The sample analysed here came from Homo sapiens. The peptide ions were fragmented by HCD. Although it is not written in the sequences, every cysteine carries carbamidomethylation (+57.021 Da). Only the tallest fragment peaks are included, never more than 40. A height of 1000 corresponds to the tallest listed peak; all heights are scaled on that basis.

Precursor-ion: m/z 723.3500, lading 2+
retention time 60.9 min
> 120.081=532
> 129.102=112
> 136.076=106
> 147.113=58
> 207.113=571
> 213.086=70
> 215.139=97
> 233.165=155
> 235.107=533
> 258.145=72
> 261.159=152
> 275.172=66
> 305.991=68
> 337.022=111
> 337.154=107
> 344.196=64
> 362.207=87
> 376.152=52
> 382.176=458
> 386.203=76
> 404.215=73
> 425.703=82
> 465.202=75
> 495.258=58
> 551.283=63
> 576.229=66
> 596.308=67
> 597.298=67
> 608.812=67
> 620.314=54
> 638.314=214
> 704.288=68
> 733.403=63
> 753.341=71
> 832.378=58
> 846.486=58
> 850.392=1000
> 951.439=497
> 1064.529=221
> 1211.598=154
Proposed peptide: SFFLTPDSFEQK
Estimated confidence: confident, 99%
Modified residues: none | Chemical formula: C68H96N14O21 | Calculated monoisotopic mass: 1444.6874 Da | Precursor mass error: -1.4 ppm | Intensity explained: 89% | Protein match: Alpha-parvin (PARVA, Q9NVD7) | Neutral mass: 1444.685 Da | Residues whose order the peaks leave open: S1-F2
Peak annotations:
imm(F)	120.08
y_1-H2O	129.10
y_1	147.11
a_2	207.11
int. PD	213.09
int. LT	215.14
int. FL-CO	233.17
b_2	235.11
y_2-NH3	258.15
int. FL	261.16
y_2	275.17
int. FLT-H2O	344.20
int. FLT	362.21
b_3	382.18
y_3-H2O	386.20
y_3	404.22
y_7²⁺	425.70
b_4	495.26
y_4	551.28
int. PDSFE	576.23
b_5	596.31
y_10-H2O²⁺	597.30
y_5	638.31
int. PDSFEQ	704.29
y_6	753.34
y_7-H2O	832.38
y_7	850.39
y_8	951.44
y_9	1064.53
y_10	1211.60